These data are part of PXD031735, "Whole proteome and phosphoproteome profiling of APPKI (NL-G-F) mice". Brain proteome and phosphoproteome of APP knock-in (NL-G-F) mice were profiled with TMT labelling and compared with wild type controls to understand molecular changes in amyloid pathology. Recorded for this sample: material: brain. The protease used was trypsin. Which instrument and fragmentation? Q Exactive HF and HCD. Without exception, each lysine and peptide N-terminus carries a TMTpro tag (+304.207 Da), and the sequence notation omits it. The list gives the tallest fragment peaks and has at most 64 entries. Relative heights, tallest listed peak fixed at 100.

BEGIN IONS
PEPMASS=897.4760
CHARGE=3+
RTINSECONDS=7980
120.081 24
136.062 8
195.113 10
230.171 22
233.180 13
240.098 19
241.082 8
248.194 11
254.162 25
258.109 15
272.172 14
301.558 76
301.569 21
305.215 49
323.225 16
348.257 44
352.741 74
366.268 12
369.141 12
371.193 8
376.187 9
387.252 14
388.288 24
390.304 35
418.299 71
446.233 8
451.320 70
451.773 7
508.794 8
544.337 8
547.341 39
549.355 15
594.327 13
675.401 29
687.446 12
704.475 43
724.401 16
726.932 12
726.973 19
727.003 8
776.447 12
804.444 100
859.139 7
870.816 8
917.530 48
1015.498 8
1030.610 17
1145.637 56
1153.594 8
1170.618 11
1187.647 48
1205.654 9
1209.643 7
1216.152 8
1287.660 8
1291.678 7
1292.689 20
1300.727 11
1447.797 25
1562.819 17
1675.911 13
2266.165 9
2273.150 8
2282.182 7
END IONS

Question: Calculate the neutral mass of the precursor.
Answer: The expression (m/z − 1.00728) × 3 evaluates to 2689.406 Da.

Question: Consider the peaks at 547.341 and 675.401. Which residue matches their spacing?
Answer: A residue mass of 128.059, that of glutamine (Q), matches the observed gap of 128.060.

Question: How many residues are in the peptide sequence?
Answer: Residue count: 17.

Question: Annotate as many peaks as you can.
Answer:
451.320	y1
704.475	y3
352.741	y3++
418.299	b1
547.341	b2
675.401	b3
804.444	b4
917.530	b5
1030.610	b6
1145.637	b7
687.446	y3-NH3
387.252	y4-H3PO4++
451.773	y5-H3PO4++
508.794	y6-H3PO4++
1187.647	y8-H3PO4
594.327	y8-H3PO4++
1300.727	y9-H3PO4
1447.797	y10-H3PO4
724.401	y10-H3PO4++
1562.819	y11-H3PO4
1675.911	y12-H3PO4
390.304	a1
776.447	a4
240.098	internal-EQ-H2O
254.162	internal-PR
258.109	internal-EQ
371.193	internal-QEI
376.187	internal-LDF
120.081	immonium F
305.215	intact tag

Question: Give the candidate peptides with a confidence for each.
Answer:
1) LEQEILDFIGNNES[Phospho]PRK, 99%

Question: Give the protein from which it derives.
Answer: R3H domain containing 1 (R3hdm1, E9Q9Q2), residues 174 to 190.

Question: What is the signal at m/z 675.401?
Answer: Ion: b3. m/z: 675.401. Corresponds to the first 3 residues (LEQ), charge 1+.

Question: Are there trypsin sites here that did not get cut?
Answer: 1 missed, following R16.